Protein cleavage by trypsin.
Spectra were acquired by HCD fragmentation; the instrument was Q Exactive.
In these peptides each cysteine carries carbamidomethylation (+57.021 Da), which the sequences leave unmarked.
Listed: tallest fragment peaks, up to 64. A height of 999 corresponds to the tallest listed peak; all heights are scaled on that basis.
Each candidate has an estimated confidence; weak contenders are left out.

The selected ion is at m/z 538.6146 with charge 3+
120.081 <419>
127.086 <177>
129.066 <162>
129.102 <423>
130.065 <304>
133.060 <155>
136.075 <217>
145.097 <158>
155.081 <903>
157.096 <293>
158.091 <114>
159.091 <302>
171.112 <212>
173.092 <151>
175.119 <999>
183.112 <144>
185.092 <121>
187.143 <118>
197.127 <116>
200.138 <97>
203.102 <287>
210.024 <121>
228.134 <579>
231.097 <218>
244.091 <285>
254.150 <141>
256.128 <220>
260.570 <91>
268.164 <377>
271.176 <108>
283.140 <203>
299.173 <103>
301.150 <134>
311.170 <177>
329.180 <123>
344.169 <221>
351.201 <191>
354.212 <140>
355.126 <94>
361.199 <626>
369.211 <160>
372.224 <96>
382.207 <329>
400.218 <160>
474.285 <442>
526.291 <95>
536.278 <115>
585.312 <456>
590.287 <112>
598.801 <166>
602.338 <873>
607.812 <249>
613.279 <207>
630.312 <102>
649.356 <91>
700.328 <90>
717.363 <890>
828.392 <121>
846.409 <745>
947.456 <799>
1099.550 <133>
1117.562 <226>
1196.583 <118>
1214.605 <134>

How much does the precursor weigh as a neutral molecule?
1612.822 Da, obtained as 3 × (m/z − 1.00728).

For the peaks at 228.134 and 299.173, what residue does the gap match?
Here the gap is 71.039, a match for alanine (A) with its residue mass of 71.037.

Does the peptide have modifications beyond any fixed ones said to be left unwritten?
None.

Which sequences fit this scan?
AGVATPGLTEDQLWR
Reliability: 99%
Other contenders: n/a

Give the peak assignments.
ion	m/z
y1	175.119
y2	361.199
y3	474.285
y4	602.338
y5	717.363
y6	846.409
y7	947.456
y9	1117.562
y10	1214.605
y10++	607.812
b2	129.066
b3	228.134
b4	299.173
b5	400.218
y1-NH3	158.091
y2-NH3	344.169
y4-NH3	585.312
y6-H2O	828.392
y9-H2O	1099.550
y10-H2O++	598.801
b5-H2O	382.207
b7-H2O	536.278
a3	200.138
a4	271.176
a5	372.224
internal-PG-CO	127.086
internal-GV-CO	129.102
internal-AT-CO	145.097
internal-PG	155.081
internal-GV	157.096
internal-VA	171.112
internal-AT	173.092
internal-TE-CO	203.102
internal-TE	231.097
internal-DQ	244.091
internal-TPG	256.128
internal-PGL	268.164
internal-GVAT	329.180
internal-VATP	369.211
internal-PGLTED	613.279
imm. W	159.091

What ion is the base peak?
The ion at m/z 175.119 is y1, corresponding to the last residue (R), charge 1+.

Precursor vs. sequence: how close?
The calculated m/z comes out at 538.6142, for an error of +0.7 ppm.

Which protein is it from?
Sideroflexin-3 (Sfxn3, Q91V61), residues 55 to 69.

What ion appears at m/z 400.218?
The ion at m/z 400.218 is b5, corresponding to the first 5 residues (AGVAT), charge 1+.